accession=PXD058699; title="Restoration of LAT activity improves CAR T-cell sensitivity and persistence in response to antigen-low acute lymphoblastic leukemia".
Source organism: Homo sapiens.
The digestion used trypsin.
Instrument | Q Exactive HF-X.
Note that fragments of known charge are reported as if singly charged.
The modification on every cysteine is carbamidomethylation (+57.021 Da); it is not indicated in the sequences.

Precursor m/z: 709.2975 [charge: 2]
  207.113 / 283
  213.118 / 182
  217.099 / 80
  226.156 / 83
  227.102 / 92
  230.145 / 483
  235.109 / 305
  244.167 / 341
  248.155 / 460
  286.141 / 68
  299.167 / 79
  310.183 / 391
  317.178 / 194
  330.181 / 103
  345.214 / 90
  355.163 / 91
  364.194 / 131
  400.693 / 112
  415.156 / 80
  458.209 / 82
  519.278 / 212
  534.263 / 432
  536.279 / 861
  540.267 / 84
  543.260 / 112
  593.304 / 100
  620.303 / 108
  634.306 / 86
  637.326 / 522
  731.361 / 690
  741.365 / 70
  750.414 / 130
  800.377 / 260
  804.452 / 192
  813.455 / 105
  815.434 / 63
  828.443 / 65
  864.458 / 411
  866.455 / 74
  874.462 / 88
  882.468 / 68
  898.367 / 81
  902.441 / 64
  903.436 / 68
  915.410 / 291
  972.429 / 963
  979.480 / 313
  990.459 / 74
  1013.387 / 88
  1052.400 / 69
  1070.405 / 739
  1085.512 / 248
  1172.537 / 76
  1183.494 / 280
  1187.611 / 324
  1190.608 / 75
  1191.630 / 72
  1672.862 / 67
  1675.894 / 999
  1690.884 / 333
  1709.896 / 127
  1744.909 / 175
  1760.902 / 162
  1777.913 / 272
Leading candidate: FSIGDS[Phospho]PDSSTPK
Confidence: very high
Calculated mass: 1416.5810 Da; Error: -0.4 ppm; Matched intensity: 40%; Cleavages seen: 9 of 12; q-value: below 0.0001; Taxon: Homo sapiens; Residues whose order the peaks leave open: F1-S2, P12-K13
Fragment matches: 972.429 -> y10-H3PO4; 1070.405 -> y10; 731.361 -> y7; 244.167 -> y2; 235.109 -> b2; 915.410 -> y9-H3PO4; 207.113 -> a2; 1183.494 -> y11; 800.377 -> y8-H3PO4; 1085.512 -> y11-H3PO4; 519.278 -> y5; 400.693 -> y8-H3PO4 2+; 543.260 -> y11-H3PO4 2+; 330.181 -> b3-H2O; 345.214 -> y3; 1013.387 -> y9; 634.306 -> y6; 226.156 -> y2-H2O; 458.209 -> y9-H3PO4 2+; 898.367 -> y8; 217.099 -> b2-H2O; 1172.537 -> y12-H3PO4; 1052.400 -> y10-H2O; 286.141 -> int. IGD